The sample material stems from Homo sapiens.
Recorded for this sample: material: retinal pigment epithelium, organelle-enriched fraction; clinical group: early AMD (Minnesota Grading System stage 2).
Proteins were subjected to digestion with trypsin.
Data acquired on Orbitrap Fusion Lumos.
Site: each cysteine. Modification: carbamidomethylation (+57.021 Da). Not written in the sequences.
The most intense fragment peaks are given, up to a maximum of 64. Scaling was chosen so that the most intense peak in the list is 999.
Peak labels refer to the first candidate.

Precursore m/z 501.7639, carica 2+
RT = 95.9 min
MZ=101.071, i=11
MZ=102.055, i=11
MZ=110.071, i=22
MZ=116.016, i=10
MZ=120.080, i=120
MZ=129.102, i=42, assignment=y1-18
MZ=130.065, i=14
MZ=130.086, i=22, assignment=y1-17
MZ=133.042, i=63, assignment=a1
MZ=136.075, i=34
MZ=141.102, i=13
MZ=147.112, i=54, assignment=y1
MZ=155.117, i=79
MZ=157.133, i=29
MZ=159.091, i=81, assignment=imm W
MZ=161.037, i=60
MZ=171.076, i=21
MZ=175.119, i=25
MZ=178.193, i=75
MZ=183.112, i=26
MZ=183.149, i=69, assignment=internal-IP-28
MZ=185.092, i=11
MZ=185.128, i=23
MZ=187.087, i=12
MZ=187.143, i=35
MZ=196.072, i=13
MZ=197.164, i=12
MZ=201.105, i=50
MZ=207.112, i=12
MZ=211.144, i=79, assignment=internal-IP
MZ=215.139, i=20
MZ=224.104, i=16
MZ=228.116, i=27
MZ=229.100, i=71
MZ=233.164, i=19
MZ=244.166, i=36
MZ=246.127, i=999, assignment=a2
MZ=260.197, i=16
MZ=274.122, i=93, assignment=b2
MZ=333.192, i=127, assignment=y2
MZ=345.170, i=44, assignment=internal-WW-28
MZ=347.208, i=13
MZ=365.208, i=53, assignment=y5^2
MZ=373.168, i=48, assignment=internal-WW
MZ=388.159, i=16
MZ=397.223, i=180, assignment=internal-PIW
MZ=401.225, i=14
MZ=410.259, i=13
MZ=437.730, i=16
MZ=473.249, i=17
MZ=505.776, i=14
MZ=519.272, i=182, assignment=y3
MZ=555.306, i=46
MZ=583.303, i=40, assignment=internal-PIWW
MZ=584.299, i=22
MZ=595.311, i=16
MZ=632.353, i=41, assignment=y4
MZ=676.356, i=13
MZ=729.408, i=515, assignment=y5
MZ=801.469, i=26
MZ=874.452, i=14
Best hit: CIPIWWK
Assignment confidence: 0.99
Precursor mass error: -2.4 ppm
Backbone bonds with an ion: 5 of 6
Taxon: Homo sapiens
Order not fixed by the main ion series: C1-I2